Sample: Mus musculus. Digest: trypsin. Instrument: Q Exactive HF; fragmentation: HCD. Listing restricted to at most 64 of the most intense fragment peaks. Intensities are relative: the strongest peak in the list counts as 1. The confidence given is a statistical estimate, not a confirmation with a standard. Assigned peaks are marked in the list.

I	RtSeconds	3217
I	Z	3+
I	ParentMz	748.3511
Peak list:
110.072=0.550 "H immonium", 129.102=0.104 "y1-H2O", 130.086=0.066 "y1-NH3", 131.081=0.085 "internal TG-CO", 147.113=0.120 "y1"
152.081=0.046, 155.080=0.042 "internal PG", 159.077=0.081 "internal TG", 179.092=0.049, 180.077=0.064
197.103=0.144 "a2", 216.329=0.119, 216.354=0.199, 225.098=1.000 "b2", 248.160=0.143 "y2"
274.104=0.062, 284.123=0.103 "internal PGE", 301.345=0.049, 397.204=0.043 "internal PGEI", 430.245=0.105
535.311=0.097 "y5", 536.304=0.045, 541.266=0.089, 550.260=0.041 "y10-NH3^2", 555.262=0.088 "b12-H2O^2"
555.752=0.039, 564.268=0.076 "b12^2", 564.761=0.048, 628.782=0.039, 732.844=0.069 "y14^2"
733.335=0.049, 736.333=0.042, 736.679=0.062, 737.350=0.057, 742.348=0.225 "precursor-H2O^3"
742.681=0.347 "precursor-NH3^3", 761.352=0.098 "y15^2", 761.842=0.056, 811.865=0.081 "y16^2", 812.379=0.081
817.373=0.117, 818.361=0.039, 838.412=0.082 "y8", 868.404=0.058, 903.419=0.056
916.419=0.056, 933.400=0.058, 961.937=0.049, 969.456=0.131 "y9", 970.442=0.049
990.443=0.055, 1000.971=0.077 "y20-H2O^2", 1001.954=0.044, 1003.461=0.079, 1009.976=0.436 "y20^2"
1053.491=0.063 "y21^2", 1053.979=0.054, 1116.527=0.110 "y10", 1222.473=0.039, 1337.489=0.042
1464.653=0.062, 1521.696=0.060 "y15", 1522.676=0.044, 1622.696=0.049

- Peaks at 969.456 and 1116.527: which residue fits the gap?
  Peak-to-peak difference 147.071; matches phenylalanine (F), residue mass 147.068.

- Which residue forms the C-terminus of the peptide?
  Lysine (K).

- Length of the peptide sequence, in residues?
  Its length is 22 residues.

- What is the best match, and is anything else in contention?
  #1 HSPGEITGPGGHFMTSDSSLTK, probability 99%

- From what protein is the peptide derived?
  Microtubule-associated protein 1A (Map1a, Q9QYR6), residues 1288 to 1309.

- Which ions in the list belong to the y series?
  y1, y2, y5, y8, y9, y10, y14, y15, y16, y20 and y21.

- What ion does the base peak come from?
  That peak, m/z 225.098, is b2: the first 2 residues (HS), charge 1+.